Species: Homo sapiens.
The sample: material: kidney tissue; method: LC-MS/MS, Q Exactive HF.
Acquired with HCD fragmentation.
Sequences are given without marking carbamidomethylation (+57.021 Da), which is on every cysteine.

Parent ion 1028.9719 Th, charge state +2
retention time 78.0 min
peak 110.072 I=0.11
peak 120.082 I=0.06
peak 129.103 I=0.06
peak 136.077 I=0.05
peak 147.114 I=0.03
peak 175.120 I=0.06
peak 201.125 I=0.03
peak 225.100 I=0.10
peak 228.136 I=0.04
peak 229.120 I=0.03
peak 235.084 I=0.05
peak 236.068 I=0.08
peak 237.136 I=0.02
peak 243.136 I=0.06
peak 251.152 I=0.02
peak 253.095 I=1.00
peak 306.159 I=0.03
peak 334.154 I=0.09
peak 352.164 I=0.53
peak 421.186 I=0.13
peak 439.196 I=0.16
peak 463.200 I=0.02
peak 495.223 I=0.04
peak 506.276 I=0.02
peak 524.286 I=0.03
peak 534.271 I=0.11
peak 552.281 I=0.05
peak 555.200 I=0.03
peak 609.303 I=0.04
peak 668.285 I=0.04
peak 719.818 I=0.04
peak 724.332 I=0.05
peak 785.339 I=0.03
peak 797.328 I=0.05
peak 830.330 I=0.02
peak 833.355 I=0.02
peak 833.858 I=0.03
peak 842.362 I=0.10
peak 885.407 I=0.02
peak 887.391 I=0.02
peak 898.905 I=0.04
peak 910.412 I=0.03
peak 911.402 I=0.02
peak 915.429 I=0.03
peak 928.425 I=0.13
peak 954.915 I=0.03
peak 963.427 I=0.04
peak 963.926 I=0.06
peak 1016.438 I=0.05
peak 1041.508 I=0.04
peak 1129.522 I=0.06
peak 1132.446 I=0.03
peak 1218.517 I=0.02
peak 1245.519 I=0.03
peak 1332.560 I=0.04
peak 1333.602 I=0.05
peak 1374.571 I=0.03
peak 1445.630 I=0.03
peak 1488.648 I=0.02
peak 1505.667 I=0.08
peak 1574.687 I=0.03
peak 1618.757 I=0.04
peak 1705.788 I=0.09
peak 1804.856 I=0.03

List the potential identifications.
DHVSLGDYEIHDGMNLEL
Est. probability: 99%

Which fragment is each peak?
253.095 = b2, 352.164 = b3, 439.196 = b4, 928.425 = y8, 421.186 = b4-18, 110.072 = immonium H, 534.271 = b5-18, 842.362 = b15^2, 225.100 = a2, 334.154 = b3-18, 1705.788 = y15, 1505.667 = y13, 243.136 = y2-18, 963.926 = b17^2 13C, 1129.522 = b10, 1016.438 = b9, 235.084 = b2-18, 724.332 = b7, 136.077 = immonium Y, 552.281 = b5, 898.905 = b16^2, 963.427 = b17^2, 609.303 = b6, 495.223 = int EIHD, 228.136 = int NL, 1618.757 = y14, 1041.508 = y9, 719.818 = b13^2, 1804.856 = y16, 910.412 = y8-18, 833.858 = b15-18^2 13C, 201.125 = int SL, 785.339 = b14^2, 954.915 = b17-17^2, 524.286 = a5, 887.391 = b8, 237.136 = int HV, 1488.648 = y13-17, 251.152 = int IH, 833.355 = b15-18^2, 911.402 = y8-17

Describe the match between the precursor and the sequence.
theoretical_mz=1028.9677; error=+4.1 ppm.